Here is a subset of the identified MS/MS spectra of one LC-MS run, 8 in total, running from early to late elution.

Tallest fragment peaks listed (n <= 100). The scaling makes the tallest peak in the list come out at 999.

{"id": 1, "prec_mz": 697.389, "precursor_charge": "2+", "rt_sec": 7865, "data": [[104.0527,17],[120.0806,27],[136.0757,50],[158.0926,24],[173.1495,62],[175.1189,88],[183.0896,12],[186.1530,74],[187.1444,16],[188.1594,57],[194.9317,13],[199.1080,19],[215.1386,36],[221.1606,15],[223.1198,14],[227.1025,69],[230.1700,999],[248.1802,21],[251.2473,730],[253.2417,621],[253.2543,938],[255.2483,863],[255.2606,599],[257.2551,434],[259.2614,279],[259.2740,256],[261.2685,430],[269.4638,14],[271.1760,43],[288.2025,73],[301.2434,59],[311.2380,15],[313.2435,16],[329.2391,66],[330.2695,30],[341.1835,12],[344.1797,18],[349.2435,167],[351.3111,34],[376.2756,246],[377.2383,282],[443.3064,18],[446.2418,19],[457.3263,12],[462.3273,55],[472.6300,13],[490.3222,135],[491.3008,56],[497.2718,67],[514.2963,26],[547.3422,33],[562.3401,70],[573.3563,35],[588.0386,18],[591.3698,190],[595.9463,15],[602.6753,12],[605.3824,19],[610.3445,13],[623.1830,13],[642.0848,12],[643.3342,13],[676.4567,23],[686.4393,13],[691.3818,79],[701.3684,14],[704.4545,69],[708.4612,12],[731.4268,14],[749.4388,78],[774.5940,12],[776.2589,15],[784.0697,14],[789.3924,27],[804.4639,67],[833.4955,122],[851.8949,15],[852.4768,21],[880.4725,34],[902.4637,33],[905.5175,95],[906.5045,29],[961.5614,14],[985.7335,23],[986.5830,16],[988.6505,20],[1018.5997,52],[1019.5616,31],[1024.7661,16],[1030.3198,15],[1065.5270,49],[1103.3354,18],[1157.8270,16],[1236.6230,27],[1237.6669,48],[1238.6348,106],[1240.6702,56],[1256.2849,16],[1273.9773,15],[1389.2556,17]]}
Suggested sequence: (tmt)-VYLSGMPELR
Confidence: probable
Explained intensity: 18% | Bond coverage: 7 of 9 | From protein: AP-1 complex subunit mu (MGAL_10B089546, A0A8B6GHK9) | Position in protein: 246-255 | Taxon: Mytilus galloprovincialis | Observed mass: 1392.763 Da | Stretches of unproven order: S4-G5, P7-E8
Ion assignments: Imm-M (104.0527), Imm-Y (136.0757), y1-NH3 (158.0926), y1 (175.1189), cleaved tag (230.1700), y2-NH3 (271.1760), y2 (288.2025), a1 (301.2434), b1 (329.2391), y4-NH3 (497.2718), y4 (514.2963), b3 (605.3824), b5-H2O (731.4268), b5 (749.4388), y7 (789.3924), a6 (852.4768), b6 (880.4725), y8 (902.4637), y9 (1065.5270)

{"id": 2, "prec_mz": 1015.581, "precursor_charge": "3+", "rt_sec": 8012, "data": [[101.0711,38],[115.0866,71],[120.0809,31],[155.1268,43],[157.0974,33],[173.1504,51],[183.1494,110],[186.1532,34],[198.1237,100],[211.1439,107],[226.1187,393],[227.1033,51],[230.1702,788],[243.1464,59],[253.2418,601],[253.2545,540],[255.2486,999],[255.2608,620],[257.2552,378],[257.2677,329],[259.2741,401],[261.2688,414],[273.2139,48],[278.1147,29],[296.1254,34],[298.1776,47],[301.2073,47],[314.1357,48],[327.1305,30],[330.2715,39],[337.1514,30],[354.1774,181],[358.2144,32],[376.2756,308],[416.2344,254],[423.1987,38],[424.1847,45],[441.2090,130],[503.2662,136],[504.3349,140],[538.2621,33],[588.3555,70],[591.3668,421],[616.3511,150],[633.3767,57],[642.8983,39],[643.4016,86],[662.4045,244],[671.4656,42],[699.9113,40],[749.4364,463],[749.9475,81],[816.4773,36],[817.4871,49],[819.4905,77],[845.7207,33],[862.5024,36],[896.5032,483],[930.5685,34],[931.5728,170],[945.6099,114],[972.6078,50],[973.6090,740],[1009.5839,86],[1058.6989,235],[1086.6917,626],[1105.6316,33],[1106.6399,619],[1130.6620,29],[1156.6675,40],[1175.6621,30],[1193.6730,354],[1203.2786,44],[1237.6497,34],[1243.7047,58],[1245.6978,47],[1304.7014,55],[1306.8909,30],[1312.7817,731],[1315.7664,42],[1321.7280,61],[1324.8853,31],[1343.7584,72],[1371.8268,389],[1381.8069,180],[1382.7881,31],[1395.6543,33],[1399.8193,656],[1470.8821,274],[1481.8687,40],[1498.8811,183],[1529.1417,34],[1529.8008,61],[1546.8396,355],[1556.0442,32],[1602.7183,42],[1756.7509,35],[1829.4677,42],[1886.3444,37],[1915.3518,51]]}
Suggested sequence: (tmt)-ADSIK(tmt)LPESVPQQSPLFSASQK(tmt)
Confidence: confident
Explained intensity: 62% | Bond coverage: 19 of 21 | From protein: Vitellogenin (MGAL_10B083961, A0A8B6F3S5) | Position in protein: 2232-2253 | Taxon: Mytilus galloprovincialis | Observed mass: 3043.721 Da | Stretches of unproven order: P7-E8, P11-Q12
Ion assignments: Imm-Q (101.0711), Imm-F (120.0809), int(LP-CO) (183.1494), int(PQ-CO) (198.1237), int(LP) (211.1439), int(PQ) (226.1187), int(PE) (227.1033), cleaved tag (230.1702), a1 (273.2139), int(PES-H2O) (296.1254), int(SPL) (298.1776), b1 (301.2073), int(PES) (314.1357), int(PQQ) (354.1774), int(PLF) (358.2144), y1 (376.2756), b2 (416.2344), int(PQQS) (441.2090), b3 (503.2662), y2 (504.3349), int(PQQSP) (538.2621), a4 (588.3555), y3 (591.3668), b4 (616.3511), y4 (662.4045), int(SIK(tmt)L) (671.4656), y5 (749.4364), b10(2+) (749.9475), b12(2+) (862.5024), y6 (896.5032), a5 (945.6099), b5 (973.6090), y7 (1009.5839), a6 (1058.6989), b6 (1086.6917), y8 (1106.6399), y9-H2O (1175.6621), y9 (1193.6730), y10-NH3 (1304.7014), b8 (1312.7817), y10 (1321.7280), a9 (1371.8268), b9-H2O (1381.8069), b9-NH3 (1382.7881), b9 (1399.8193), b10-NH3 (1481.8687), b10 (1498.8811), y12 (1546.8396)

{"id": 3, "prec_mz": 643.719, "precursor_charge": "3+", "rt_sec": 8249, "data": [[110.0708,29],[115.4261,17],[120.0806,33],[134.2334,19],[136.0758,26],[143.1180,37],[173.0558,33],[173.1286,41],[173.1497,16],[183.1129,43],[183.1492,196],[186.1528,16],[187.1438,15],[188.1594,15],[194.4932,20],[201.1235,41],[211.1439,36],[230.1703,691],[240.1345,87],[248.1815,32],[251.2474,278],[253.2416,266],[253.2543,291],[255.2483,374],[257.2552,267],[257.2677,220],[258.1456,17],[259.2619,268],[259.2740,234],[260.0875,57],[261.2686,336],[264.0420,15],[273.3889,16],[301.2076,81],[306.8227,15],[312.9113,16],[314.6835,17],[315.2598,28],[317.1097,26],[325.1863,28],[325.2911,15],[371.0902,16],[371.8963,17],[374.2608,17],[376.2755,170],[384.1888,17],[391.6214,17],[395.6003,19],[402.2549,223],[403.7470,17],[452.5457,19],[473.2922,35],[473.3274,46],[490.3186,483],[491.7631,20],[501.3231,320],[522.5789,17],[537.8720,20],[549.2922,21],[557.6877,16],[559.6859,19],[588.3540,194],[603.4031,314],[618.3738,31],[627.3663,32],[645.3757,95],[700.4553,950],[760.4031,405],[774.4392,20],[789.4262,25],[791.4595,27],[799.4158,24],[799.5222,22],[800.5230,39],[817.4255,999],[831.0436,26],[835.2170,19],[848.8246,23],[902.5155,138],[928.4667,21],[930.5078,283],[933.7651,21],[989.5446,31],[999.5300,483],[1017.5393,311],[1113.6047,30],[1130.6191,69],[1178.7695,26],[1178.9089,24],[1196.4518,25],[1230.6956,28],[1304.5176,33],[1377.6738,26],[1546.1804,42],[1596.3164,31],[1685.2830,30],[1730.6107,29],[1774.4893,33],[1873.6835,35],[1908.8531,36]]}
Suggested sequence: (tmt)-ATVSGDGLSLVPLNK(tmt)
Confidence: confident
Explained intensity: 65% | Bond coverage: 14 of 14 | From protein: Filamin (MGAL_10B000650, A0A8B6DL76) | Position in protein: 615-629 | Taxon: Mytilus galloprovincialis | Observed mass: 1928.135 Da | Stretches of unproven order: none
Ion assignments: int(GD) (173.0558), int(TV-CO) (173.1286), int(TV-H2O) (183.1129), int(PL-CO) (183.1492), int(TV) (201.1235), int(PL) (211.1439), cleaved tag (230.1703), int(GLS-H2O) (240.1345), int(GLS) (258.1456), int(SGD) (260.0875), b1 (301.2076), int(SGDG) (317.1097), int(PLN) (325.1863), a2 (374.2608), y1 (376.2755), b2 (402.2549), y2-NH3 (473.2922), a3 (473.3274), y2 (490.3186), b3 (501.3231), b4 (588.3540), y3 (603.4031), b5-H2O (627.3663), b5 (645.3757), y4 (700.4553), b6 (760.4031), a7 (789.4262), b7-H2O (799.4158), y5 (799.5222), b7 (817.4255), a8 (902.5155), b8 (930.5078), a9 (989.5446), b9-H2O (999.5300), b9 (1017.5393), b10 (1130.6191)

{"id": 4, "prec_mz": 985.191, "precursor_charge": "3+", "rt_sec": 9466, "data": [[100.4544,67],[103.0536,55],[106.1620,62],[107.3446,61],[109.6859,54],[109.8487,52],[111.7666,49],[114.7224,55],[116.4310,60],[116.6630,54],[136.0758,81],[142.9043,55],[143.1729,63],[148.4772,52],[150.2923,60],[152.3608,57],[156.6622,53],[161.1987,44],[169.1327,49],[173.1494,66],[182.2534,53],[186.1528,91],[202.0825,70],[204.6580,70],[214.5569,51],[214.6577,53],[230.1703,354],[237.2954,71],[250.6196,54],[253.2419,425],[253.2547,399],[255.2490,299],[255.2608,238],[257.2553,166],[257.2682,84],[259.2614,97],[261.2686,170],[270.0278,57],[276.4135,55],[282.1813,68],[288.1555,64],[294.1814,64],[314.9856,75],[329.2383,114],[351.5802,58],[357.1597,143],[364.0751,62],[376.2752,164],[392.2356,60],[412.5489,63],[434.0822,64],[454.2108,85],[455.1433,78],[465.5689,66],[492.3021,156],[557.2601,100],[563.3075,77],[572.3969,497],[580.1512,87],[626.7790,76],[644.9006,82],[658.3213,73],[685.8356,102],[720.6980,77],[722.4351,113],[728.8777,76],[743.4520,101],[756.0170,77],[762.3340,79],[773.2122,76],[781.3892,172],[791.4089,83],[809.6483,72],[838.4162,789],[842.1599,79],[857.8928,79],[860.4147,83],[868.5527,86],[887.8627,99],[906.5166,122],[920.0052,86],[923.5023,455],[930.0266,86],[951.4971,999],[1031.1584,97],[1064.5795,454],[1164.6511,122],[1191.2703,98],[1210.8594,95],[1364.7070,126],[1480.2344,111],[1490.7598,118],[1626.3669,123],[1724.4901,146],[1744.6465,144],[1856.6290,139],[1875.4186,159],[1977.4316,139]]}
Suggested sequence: (tmt)-VYSSDGIIVSNVPPVC(cam)MYGNPVK(tmt)
Confidence: confident
Explained intensity: 41% | Bond coverage: 12 of 22 | From protein: Filamin (MGAL_10B000650, A0A8B6DL76) | Position in protein: 700-722 | Taxon: Mytilus galloprovincialis | Observed mass: 2952.551 Da | Stretches of unproven order: S3-D5, V9-N11, P13-M17, G19-N20, P21-V22
Ion assignments: Imm-Y (136.0758), cleaved tag (230.1703), int(VPP) (294.1814), b1 (329.2383), int(PVC(cam)) (357.1597), y1 (376.2752), int(PPVC(cam)) (454.2108), int(C(cam)MY) (455.1433), b2 (492.3021), y3 (572.3969), y5 (743.4520), b5 (781.3892), b6 (838.4162), y6 (906.5166), a7 (923.5023), b7 (951.4971), b8 (1064.5795), b11 (1364.7070), y11 (1490.7598)

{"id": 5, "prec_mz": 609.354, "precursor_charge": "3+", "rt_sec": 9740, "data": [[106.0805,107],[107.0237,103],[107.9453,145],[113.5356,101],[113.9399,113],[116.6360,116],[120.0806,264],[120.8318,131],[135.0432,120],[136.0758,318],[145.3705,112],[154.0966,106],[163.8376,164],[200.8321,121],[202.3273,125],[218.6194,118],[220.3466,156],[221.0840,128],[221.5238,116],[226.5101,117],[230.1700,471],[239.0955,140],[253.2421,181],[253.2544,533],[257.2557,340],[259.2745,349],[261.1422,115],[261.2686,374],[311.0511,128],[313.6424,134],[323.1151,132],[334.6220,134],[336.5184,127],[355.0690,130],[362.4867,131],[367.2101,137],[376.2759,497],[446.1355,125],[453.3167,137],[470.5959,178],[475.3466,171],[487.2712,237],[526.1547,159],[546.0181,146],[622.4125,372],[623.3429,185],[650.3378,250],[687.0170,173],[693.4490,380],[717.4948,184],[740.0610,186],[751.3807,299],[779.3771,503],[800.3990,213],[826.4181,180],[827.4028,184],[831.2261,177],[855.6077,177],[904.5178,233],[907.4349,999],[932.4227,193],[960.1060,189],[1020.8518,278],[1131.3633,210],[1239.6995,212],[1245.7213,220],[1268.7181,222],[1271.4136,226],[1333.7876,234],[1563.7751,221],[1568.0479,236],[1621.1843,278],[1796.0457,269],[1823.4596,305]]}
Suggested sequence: (tmt)-EQYEQILAFVK(tmt)
Confidence: confident
Explained intensity: 30% | Bond coverage: 8 of 10 | From protein: protein-synthesizing GTPase (MGAL_10B062823, A0A8B6F9L7) | Position in protein: 216-226 | Taxon: Mytilus galloprovincialis | Observed mass: 1825.040 Da | Stretches of unproven order: E1-Q2
Ion assignments: Imm-F (120.0806), Imm-Y (136.0758), cleaved tag (230.1700), y1 (376.2759), y2 (475.3466), b2 (487.2712), y3 (622.4125), b3 (650.3378), y4 (693.4490), a4 (751.3807), b4 (779.3771), b5 (907.4349)

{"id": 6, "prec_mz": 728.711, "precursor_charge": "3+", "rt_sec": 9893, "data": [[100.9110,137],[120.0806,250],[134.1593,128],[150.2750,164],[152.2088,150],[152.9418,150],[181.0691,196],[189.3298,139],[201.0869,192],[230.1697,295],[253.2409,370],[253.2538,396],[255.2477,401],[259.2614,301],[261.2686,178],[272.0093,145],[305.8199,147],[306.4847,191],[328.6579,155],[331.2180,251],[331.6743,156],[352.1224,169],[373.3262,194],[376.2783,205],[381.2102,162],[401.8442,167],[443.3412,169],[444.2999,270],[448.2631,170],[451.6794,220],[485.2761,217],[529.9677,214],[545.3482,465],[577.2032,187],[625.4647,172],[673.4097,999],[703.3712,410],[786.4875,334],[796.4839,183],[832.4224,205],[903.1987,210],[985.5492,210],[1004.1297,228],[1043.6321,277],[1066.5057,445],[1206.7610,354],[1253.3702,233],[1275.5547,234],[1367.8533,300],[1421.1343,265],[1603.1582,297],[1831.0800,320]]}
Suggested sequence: (tmt)-TITQLNSMFSEAETLGGR
Confidence: probable
Explained intensity: 32% | Bond coverage: 8 of 17 | From protein: Ras modification protein ERF4 (MGAL_10B035129, A0A8B6BKG7) | Position in protein: 49-66 | Taxon: Mytilus galloprovincialis | Observed mass: 2183.111 Da | Stretches of unproven order: N6-M8, F9-S10, A12-R18
Ion assignments: Imm-F (120.0806), cleaved tag (230.1697), b1 (331.2180), b2 (444.2999), y5-H2O (485.2761), b3 (545.3482), b4 (673.4097), y7 (703.3712), b5 (786.4875), y8 (832.4224), y10 (1066.5057)

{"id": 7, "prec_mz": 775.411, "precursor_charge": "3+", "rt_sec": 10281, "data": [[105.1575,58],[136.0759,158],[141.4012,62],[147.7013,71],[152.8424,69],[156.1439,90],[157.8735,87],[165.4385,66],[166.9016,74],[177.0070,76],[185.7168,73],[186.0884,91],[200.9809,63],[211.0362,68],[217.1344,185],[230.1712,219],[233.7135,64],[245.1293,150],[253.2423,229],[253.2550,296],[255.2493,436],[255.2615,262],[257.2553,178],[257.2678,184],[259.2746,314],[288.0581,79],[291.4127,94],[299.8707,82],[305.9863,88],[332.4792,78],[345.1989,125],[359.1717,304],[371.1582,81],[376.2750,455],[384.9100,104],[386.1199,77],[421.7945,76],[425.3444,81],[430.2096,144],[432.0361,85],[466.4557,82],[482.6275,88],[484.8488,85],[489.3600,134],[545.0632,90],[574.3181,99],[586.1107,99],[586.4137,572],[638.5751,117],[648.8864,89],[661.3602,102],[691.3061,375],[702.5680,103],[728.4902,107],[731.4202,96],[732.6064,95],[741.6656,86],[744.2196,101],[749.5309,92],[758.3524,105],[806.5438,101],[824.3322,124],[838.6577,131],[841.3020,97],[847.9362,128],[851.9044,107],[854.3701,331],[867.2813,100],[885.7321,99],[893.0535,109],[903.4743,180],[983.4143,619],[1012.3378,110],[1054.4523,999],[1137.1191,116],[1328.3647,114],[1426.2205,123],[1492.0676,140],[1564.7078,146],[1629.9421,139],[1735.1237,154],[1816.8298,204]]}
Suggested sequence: (tmt)-DWC(cam)YEAPFNALAAPIK(tmt)
Confidence: confident
Explained intensity: 36% | Bond coverage: 9 of 15 | From protein: Mitochondrial import inner membrane translocase subunit TIM44 (MGAL_10B046985, A0A8B6H3K7) | Position in protein: 175-190 | Taxon: Mytilus galloprovincialis | Observed mass: 2323.211 Da | Stretches of unproven order: W2-C3, P7-L11
Ion assignments: Imm-Y (136.0759), cleaved tag (230.1712), b1 (345.1989), int(PFN) (359.1717), y1 (376.2750), int(APFN) (430.2096), y2 (489.3600), y3 (586.4137), b3 (691.3061), y5 (728.4902), b4 (854.3701), b5 (983.4143), b6 (1054.4523)

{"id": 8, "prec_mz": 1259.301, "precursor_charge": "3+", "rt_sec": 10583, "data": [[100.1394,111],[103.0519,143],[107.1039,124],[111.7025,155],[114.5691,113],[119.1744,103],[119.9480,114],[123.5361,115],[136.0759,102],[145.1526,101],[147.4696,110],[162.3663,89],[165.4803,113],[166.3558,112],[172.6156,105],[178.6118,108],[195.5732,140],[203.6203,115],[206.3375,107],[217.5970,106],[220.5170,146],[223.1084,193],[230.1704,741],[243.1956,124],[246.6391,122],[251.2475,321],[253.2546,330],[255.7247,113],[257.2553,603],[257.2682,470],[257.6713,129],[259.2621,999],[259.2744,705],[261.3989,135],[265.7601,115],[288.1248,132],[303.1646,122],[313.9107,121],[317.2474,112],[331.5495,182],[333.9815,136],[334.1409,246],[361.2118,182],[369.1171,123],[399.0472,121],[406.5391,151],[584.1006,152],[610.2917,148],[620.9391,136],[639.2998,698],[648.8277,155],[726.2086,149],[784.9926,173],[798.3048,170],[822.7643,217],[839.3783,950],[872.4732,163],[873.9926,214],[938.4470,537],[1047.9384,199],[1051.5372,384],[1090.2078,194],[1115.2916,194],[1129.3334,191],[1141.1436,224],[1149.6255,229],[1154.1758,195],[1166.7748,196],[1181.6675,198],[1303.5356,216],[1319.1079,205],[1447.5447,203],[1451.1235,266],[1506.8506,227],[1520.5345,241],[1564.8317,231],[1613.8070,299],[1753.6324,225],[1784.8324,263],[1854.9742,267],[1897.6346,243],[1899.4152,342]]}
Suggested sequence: (tmt)-MYDAEVIPFDYQYGK(tmt)YELGYTYTMK(tmt)
Confidence: probable
Explained intensity: 20% | Bond coverage: 6 of 24 | From protein: Vitellogenin (MGAL_10B083961, A0A8B6F3S5) | Position in protein: 1049-1073 | Taxon: Mytilus galloprovincialis | Observed mass: 3774.881 Da | Stretches of unproven order: Y2-D3, A4-E5, P8-Y20, T21-K25
Ion assignments: Imm-Y (136.0759), cleaved tag (230.1704), b1 (361.2118), b3 (639.2998), b5 (839.3783), y5 (872.4732), b6 (938.4470), b7 (1051.5372)

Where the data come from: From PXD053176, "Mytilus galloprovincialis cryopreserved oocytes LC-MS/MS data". The material is from Mytilus galloprovincialis. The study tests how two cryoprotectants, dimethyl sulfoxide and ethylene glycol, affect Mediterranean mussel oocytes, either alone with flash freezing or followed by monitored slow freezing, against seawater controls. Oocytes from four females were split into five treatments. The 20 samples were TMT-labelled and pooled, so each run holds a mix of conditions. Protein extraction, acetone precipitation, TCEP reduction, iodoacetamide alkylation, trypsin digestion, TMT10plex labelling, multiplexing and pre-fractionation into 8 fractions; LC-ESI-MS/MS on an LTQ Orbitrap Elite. The sample: material: oocytes; multiplexed conditions: seawater control, DMSO 1.5 M, ethylene glycol 1.5 M, each cryoprotectant with flash freezing or monitored slow freezing; fraction: 6. The proteins had been digested by trypsin. Spectra from LTQ Orbitrap Elite.